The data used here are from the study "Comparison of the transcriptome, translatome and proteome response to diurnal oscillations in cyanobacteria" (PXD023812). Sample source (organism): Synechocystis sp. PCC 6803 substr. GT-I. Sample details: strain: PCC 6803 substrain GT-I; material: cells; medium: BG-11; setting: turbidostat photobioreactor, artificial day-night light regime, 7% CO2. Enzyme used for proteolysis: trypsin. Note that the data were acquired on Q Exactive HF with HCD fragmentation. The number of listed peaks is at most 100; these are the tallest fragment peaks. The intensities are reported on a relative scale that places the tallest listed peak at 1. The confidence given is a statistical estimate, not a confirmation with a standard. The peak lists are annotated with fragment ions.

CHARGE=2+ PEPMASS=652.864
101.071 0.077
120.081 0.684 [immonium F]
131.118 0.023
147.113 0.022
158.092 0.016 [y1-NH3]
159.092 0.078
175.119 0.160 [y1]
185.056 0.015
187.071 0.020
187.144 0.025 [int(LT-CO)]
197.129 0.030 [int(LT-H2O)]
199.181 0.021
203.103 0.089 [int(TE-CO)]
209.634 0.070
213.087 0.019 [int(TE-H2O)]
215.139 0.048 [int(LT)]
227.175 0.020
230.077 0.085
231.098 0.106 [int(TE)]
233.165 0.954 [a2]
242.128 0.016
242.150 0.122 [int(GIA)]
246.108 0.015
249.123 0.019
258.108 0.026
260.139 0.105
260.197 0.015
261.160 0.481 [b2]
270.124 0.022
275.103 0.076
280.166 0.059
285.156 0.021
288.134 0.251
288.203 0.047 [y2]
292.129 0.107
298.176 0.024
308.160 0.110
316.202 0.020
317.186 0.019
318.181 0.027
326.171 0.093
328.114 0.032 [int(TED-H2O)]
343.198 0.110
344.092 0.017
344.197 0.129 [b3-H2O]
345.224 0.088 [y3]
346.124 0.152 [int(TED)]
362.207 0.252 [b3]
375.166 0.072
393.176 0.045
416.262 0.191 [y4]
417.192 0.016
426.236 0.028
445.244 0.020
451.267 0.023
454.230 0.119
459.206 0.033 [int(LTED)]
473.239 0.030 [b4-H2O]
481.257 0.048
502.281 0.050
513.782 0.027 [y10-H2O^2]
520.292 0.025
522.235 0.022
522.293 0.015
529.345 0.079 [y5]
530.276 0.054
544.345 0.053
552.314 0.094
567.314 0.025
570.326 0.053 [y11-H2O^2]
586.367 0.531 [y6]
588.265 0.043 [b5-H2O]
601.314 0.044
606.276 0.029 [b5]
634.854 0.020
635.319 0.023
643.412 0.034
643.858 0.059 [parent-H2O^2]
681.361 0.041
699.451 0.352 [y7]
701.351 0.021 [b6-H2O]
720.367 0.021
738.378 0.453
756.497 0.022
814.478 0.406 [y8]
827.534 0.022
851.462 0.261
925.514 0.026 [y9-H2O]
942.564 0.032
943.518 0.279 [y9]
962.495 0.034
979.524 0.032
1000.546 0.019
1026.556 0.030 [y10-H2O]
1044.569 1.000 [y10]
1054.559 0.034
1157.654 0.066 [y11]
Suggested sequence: FLTEDLGIAGLR [almost certain]
PTMs: none
Calculated monoisotopic mass: 1303.7136 Da
Matched intensity: 66%
Protein match: dTDP-6-deoxy-L-mannose-dehydrogenase (rfbC, P72887)
Order not fixed by the main ion series: none
Probable second peptide in the scan: DNMDALVGQVLK, 2+, precursor 651.84. Ions: 147.113: y1, 230.077: b2, 260.197: y2, 544.345: y5, 643.412: y6, 756.497: y7, 827.534: y8, 942.564: y9